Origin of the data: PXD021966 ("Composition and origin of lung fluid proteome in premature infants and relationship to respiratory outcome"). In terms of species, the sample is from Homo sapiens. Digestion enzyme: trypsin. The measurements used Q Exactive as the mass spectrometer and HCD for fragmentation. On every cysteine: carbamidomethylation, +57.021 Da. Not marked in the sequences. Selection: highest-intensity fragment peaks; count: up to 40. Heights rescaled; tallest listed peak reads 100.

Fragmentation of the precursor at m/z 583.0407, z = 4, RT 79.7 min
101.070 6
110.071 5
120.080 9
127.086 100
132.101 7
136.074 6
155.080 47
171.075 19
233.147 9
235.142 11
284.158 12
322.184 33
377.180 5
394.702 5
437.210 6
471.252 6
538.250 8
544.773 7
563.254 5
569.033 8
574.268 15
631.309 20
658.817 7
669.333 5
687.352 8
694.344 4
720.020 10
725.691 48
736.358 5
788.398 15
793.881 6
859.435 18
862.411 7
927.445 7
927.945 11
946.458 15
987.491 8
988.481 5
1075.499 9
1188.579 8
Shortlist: {"IHYHNPPELAMEALEVYFR": "45%"}
Observed mass: 2328.134 Da
Fragment ions:
110.071  imm H
120.080  imm F
136.074  imm Y
322.184  y2
859.435  b7
988.481  b8